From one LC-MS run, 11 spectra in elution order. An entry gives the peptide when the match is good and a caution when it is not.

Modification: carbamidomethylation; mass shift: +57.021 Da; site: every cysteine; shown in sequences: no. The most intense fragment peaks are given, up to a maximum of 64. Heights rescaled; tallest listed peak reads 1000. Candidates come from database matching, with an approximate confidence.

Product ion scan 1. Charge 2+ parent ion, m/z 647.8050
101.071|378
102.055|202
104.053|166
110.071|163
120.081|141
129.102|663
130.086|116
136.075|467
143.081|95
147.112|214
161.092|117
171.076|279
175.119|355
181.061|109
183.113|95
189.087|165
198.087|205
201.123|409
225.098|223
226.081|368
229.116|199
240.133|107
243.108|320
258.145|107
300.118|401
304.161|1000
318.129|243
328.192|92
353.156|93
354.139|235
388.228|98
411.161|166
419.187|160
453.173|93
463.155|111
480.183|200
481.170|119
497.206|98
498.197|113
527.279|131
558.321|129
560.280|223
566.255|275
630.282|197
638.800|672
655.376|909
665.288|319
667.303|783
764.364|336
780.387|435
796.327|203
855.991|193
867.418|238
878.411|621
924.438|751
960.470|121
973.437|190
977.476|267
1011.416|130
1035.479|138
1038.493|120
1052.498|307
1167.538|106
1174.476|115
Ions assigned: parent-H2O++ (638.800), y8 (878.411), b3-H2O (300.118), y1 (175.119), y7 (764.364), b2-H2O (171.076), y9 (977.476), b3 (318.129), y5 (560.280), imm E (102.055), b2 (189.087), imm F (120.081), a2 (161.092), y3 (388.228)
Sequences that fit:
1. STEVNGFGDNVR (probable)
Matched intensity: 25%; Order not fixed by the main ion series: S1-T2, G6-F7, G8-D9, N10-V11
Probably mixed in: QNQGSITFDER (2+, m/z 647.80): b2 (243.108), y2 (304.161), y3 (419.187), y4 (566.255), y5 (667.303), y6 (780.387), y7 (867.418), y8 (924.438), y9 (1052.498)

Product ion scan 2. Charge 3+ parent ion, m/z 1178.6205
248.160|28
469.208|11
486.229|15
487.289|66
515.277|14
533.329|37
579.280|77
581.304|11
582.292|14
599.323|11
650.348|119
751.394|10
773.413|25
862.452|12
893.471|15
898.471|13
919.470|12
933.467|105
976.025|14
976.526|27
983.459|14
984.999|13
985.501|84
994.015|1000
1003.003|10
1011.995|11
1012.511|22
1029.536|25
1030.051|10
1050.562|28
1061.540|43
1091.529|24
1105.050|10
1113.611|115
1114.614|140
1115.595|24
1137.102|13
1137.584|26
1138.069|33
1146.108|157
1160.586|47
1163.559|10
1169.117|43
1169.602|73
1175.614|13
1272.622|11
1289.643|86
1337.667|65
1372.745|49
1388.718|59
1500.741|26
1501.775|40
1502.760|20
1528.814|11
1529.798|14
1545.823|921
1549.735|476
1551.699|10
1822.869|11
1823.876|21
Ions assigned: none made
Sequences that fit: unknown

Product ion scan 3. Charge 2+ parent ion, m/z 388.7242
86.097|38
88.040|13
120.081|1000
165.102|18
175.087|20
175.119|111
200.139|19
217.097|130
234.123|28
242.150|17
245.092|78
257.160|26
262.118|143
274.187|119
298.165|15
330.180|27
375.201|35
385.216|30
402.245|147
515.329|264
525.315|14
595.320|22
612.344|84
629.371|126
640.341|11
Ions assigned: none made
Sequences that fit: unknown

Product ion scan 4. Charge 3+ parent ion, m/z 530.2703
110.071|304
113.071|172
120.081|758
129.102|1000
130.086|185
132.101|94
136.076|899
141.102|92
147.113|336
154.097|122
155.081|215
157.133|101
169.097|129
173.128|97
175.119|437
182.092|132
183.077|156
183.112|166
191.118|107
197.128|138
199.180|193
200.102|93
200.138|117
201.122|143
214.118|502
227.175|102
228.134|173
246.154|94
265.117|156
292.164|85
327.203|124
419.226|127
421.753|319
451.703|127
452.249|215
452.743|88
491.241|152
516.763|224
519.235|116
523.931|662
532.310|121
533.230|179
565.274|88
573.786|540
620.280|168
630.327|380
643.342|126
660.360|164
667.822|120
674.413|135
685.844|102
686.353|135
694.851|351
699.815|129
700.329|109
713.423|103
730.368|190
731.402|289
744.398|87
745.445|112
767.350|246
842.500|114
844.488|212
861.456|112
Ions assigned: none made
Sequences that fit: no confident match

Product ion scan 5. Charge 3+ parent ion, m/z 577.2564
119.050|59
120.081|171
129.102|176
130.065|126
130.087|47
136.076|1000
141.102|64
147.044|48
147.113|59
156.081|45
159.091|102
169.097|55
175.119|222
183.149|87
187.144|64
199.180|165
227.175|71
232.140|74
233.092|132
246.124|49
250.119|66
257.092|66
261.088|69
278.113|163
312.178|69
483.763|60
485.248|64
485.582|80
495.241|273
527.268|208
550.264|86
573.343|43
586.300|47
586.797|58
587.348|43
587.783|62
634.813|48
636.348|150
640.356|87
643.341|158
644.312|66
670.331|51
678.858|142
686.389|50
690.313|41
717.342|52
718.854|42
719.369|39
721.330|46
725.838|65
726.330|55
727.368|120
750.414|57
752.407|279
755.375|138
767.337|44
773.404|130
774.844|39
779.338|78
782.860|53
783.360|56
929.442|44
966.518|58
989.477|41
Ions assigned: none made
Sequences that fit: unassigned

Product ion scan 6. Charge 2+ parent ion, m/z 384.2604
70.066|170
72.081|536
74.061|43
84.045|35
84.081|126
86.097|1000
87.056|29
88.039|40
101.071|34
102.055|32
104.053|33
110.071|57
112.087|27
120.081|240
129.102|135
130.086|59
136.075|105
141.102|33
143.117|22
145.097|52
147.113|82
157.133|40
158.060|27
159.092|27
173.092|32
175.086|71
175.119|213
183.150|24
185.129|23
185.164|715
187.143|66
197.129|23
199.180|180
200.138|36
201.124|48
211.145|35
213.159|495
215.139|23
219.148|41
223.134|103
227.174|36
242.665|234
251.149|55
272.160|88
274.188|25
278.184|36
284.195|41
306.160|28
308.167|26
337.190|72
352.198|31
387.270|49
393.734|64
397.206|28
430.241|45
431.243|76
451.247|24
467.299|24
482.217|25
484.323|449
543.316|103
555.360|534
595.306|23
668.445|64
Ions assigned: imm L/I (86.097), a2 (185.164), imm V (72.081), y5 (555.360), b2 (213.159), y4 (484.323), y4++ (242.665), y1 (175.119), imm P (70.066), y6 (668.445), y3 (387.270), b3 (284.195), internal-LA-CO (157.133), y5++ (278.184), internal-PL (211.145), imm R-NH3 (112.087), y2 (274.188), internal-PL-CO (183.150), y4-NH3 (467.299), internal-LA (185.129)
Sequences that fit:
1. VLAPLVR (probable)
Matched intensity: 65%; Order not fixed by the main ion series: none

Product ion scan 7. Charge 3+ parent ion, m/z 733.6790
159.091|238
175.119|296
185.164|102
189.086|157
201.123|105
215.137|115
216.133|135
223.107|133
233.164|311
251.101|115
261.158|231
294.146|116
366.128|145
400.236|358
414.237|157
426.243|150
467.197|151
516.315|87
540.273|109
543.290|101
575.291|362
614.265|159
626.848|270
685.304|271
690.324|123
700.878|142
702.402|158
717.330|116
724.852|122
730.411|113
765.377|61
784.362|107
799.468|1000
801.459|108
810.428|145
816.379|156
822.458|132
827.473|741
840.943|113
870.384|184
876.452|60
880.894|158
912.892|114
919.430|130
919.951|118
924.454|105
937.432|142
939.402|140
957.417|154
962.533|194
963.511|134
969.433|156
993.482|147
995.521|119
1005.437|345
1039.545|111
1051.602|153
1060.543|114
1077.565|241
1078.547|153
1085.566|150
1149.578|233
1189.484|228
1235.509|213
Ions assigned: none made
Sequences that fit: unknown
Several fragments fit a peptide of similar m/z: NSHQFAGQSYDYPSVQQLK (3+, m/z 733.01): b4 (467.197), y4 (516.315), b5 (614.265), b6 (685.304), y7 (799.468), b8 (870.384), b9 (957.417), y8 (962.533), y9 (1077.565), b11 (1235.509)

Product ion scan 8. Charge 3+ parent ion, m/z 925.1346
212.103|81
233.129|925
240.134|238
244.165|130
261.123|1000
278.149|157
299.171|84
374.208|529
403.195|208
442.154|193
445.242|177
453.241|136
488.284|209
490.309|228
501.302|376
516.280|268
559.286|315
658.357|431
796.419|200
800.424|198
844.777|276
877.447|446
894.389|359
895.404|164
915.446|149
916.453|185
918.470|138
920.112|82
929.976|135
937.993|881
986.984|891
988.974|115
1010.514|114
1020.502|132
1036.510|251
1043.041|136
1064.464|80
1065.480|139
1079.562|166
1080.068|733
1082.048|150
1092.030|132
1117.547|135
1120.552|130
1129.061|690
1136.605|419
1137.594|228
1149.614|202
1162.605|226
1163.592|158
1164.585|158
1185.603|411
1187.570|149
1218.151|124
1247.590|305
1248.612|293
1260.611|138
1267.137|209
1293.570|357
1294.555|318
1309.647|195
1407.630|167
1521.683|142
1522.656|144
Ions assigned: none made
Sequences that fit: none found

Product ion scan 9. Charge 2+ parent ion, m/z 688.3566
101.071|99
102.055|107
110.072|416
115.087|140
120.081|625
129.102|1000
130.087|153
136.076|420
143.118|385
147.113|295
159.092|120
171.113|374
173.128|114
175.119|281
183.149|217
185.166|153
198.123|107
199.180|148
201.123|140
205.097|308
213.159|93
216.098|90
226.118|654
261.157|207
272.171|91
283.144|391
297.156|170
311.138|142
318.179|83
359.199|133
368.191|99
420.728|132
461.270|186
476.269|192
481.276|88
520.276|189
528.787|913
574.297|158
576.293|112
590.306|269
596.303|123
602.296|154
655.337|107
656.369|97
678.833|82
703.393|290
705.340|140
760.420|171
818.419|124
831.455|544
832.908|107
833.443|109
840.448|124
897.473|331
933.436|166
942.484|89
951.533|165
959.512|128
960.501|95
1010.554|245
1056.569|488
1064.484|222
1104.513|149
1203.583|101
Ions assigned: none made
Sequences that fit: unassigned
Several fragments fit a peptide of similar m/z: FGIPQAAIDSINK (2+, m/z 687.38): y1 (147.113), b2 (205.097), y2 (261.157), b3 (318.179), y4 (461.270), y7 (760.420), y8 (831.455), y9 (959.512), y10 (1056.569)

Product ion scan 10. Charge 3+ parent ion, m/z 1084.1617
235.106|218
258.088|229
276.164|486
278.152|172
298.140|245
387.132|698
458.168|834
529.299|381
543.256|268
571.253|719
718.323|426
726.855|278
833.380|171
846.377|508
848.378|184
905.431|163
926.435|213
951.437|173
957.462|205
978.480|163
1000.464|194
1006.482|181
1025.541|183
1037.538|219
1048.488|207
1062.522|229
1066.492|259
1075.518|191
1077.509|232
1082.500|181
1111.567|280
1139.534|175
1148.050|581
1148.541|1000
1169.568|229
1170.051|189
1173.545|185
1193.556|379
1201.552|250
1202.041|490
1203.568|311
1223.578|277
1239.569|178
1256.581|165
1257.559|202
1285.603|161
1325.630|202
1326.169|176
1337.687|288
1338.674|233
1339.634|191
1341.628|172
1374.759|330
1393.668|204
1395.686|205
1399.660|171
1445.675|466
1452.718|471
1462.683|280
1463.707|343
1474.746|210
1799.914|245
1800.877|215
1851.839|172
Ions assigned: none made
Sequences that fit: unassigned

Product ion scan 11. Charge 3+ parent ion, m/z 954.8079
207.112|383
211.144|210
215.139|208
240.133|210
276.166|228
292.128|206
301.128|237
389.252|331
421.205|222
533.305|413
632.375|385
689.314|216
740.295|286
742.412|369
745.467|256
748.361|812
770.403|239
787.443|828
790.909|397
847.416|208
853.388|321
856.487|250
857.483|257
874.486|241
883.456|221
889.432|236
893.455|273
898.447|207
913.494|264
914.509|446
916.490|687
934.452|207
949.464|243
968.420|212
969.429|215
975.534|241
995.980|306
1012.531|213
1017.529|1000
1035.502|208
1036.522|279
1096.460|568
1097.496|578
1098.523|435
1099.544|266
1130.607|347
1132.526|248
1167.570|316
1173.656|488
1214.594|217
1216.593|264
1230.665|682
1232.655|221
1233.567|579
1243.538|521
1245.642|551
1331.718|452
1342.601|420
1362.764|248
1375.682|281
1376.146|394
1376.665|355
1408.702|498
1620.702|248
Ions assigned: none made
Sequences that fit: unidentified

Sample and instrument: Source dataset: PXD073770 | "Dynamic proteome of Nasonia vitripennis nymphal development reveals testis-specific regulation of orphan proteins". In terms of species, the sample is from Nasonia vitripennis. Cleavage enzyme: trypsin. Acquisition was done on Q Exactive HF.